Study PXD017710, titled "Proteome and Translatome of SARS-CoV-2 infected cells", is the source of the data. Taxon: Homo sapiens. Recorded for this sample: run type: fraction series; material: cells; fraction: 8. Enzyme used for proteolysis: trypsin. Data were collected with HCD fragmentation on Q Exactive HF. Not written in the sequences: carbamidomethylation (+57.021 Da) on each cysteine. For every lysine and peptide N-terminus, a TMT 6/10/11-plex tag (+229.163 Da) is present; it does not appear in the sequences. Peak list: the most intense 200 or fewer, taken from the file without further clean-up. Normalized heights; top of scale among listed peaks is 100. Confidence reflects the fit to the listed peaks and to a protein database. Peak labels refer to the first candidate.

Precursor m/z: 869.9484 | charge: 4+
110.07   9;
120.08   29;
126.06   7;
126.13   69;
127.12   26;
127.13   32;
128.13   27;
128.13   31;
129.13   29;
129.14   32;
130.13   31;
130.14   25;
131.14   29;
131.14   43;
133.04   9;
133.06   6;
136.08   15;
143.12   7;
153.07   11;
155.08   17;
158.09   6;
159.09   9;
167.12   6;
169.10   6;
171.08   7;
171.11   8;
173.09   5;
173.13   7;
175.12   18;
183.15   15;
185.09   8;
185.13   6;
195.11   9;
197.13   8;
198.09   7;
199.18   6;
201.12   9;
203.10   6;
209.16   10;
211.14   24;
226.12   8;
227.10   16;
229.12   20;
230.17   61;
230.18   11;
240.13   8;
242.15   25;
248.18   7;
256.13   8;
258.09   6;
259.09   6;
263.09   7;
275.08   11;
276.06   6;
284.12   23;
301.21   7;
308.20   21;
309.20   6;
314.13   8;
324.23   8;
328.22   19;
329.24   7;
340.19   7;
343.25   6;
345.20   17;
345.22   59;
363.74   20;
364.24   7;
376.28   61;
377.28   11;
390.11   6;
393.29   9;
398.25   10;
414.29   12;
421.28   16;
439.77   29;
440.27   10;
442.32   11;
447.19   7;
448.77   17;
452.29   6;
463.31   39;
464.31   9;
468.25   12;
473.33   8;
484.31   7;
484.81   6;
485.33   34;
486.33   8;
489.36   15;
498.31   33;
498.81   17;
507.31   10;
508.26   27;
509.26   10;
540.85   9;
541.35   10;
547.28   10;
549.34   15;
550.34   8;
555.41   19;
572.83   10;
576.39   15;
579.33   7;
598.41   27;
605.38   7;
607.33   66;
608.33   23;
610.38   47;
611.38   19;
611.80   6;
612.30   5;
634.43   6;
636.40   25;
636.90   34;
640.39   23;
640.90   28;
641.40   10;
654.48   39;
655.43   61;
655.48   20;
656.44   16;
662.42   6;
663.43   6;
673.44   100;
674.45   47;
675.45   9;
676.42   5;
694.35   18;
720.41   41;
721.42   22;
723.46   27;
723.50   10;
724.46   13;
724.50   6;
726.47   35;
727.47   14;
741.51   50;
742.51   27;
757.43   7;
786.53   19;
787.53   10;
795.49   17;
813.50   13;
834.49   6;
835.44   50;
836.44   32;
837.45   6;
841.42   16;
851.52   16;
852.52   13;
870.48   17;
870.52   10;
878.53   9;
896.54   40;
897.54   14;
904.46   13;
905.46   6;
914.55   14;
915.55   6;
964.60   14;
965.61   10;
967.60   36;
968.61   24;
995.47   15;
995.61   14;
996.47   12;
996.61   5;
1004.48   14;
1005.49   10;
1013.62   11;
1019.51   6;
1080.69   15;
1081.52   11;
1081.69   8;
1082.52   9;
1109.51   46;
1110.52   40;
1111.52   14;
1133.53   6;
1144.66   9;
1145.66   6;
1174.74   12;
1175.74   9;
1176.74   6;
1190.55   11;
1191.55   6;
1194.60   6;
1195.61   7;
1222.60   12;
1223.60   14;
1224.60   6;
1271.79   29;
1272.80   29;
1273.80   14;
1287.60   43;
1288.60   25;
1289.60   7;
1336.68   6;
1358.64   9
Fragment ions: {"175.12": "y(1) +R", "345.22": "y(3) +GI", "547.28": "y(5) +SD", "694.35": "y(6) +F", "841.42": "y(7) +F", "1004.48": "y(8) +Y", "1133.53": "y(9) +E", "1190.55": "y(10) +G", "1287.60": "y(11) +P", "1358.64": "y(12) +A", "301.21": "b(1) +A", "414.29": "b(2) +L", "485.33": "b(3) +A", "598.41": "b(4) +L", "655.43": "b(5) +G", "726.47": "b(6) +A", "813.50": "b(7) +S", "914.55": "b(8) +T", "1013.62": "b(9) +V", "1144.66": "b(10) +M", "158.09": "y(1)-NH3", "795.49": "b(7)-H2O", "896.54": "b(8)-H2O", "995.61": "b(9)-H2O", "226.12": "int APG", "242.15": "int ALG", "284.12": "int PGE", "447.19": "int PGEY", "120.08": "imm(F)", "136.08": "imm(Y)", "230.17": "intact tag", "126.13": "tag reporter", "127.12": "tag reporter", "127.13": "tag reporter", "128.13": "tag reporter", "128.13": "tag reporter", "129.13": "tag reporter", "129.14": "tag reporter", "130.13": "tag reporter", "130.14": "tag reporter", "131.14": "tag reporter", "131.14": "tag reporter", "486.33": "b(3) isotope", "656.44": "b(5) isotope", "727.47": "b(6) isotope", "897.54": "b(8)-H2O isotope", "915.55": "b(8) isotope", "996.61": "b(9)-H2O isotope", "1005.49": "y(8) isotope", "1145.66": "b(10) isotope", "1191.55": "y(10) isotope", "1288.60": "y(11) isotope", "1289.60": "y(11) 2nd isotope"}
First choice: ALALGASTVMMGSLLAATTEAPGEYFFSDGIR 0.99
Modified residues: only the fixed ones
Molecular formula: C152[13C]4H247N36[15N]O48S2
Monoisotopic mass: 3475.7570 Da
Share of listed intensity explained: 34%
Cleavages seen: 20 of 31
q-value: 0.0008
Order not shown by the fragments: M11-E20, S28-D29, G30-I31